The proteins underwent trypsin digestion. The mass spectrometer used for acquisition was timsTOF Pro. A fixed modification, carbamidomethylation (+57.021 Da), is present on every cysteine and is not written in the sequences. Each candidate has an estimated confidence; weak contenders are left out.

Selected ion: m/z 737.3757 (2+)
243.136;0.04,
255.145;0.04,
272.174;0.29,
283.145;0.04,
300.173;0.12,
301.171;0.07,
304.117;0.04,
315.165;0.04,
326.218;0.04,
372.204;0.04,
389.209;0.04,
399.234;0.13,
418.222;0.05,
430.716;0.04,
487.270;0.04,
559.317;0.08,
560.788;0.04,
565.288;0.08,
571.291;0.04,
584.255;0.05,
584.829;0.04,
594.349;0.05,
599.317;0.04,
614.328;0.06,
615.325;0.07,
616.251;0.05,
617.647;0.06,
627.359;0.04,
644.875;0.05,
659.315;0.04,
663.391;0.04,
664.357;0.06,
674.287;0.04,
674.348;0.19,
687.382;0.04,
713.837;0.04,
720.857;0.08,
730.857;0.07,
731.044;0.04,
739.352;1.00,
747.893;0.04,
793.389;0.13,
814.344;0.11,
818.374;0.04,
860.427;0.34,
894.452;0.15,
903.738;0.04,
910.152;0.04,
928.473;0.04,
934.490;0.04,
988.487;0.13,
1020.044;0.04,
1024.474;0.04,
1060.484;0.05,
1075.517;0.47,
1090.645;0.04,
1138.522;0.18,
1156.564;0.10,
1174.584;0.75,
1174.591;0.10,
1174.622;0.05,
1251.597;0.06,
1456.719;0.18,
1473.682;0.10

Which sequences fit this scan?
WIVSQWDGLQNK
Probability: 99%
Not ruled out: none in contention

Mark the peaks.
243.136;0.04 ?,
255.145;0.04 ?,
272.174;0.29 a2,
283.145;0.04 ?,
300.173;0.12 b2,
301.171;0.07 ?,
304.117;0.04 ?,
315.165;0.04 internal VSQ,
326.218;0.04 ?,
372.204;0.04 ?,
389.209;0.04 y3,
399.234;0.13 b3,
418.222;0.05 ?,
430.716;0.04 y7++,
487.270;0.04 ?,
559.317;0.08 y5,
560.788;0.04 ?,
565.288;0.08 ?,
571.291;0.04 ?,
584.255;0.05 ?,
584.829;0.04 ?,
594.349;0.05 ?,
599.317;0.04 ?,
614.328;0.06 b5,
615.325;0.07 ?,
616.251;0.05 ?,
617.647;0.06 ?,
627.359;0.04 ?,
644.875;0.05 ?,
659.315;0.04 ?,
663.391;0.04 ?,
664.357;0.06 ?,
674.287;0.04 ?,
674.348;0.19 y6,
687.382;0.04 ?,
713.837;0.04 ?,
720.857;0.08 ?,
730.857;0.07 ?,
731.044;0.04 ?,
739.352;1.00 ?,
747.893;0.04 ?,
793.389;0.13 ?,
814.344;0.11 ?,
818.374;0.04 ?,
860.427;0.34 y7,
894.452;0.15 ?,
903.738;0.04 ?,
910.152;0.04 ?,
928.473;0.04 ?,
934.490;0.04 ?,
988.487;0.13 y8,
1020.044;0.04 ?,
1024.474;0.04 ?,
1060.484;0.05 ?,
1075.517;0.47 y9,
1090.645;0.04 ?,
1138.522;0.18 ?,
1156.564;0.10 y10-H2O,
1174.584;0.75 y10,
1174.591;0.10 ?,
1174.622;0.05 ?,
1251.597;0.06 ?,
1456.719;0.18 ?,
1473.682;0.10 ?

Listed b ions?
b2, b3 and b5.